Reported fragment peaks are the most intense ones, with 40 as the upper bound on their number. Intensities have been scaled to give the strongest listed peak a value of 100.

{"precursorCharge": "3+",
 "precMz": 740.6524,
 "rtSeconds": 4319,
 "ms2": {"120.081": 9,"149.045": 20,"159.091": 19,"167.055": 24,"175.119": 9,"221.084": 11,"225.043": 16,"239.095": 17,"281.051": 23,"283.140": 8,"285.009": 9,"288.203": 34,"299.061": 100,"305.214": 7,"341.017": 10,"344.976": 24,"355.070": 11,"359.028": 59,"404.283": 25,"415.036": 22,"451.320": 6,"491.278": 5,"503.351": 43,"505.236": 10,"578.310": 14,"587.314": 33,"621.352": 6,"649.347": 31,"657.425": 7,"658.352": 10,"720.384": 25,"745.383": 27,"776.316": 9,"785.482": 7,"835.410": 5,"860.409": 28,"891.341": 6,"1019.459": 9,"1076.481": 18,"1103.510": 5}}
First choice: [TMTpro]-GESAADS[Phospho]DGWDSAPSDLR
Match probability: 99%
Elemental formula: C82[13C]7H136N23[15N]2O39P
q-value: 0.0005
Source protein: PHD finger protein 23 (Phf23, Q8BSN5)
Species: Mus musculus
Measured neutral mass: 2218.935 Da
Order not fixed by the main ion series: G1-E2, S7-D8, G9-W10, P14-D16
Peak annotations: 159.091 (immonium W) | 175.119 (y1) | 288.203 (y2) | 305.214 (cleaved tag) | 491.278 (b2) | 578.310 (b3) | 587.314 (y5) | 621.352 (a4) | 649.347 (b4) | 658.352 (y6) | 720.384 (b5) | 745.383 (y7) | 835.410 (b6) | 860.409 (y8) | 1019.459 (b8-98) | 1076.481 (b9-98) | 1103.510 (y10)

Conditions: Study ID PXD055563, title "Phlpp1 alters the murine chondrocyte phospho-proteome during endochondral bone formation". Organism(s): Mus musculus. Experimental condition: material: chondrocytes; extract: phosphopeptide enriched (Fe-NTA); fraction: 12. Digestion was done with trypsin. Spectrometer: Orbitrap Fusion Lumos.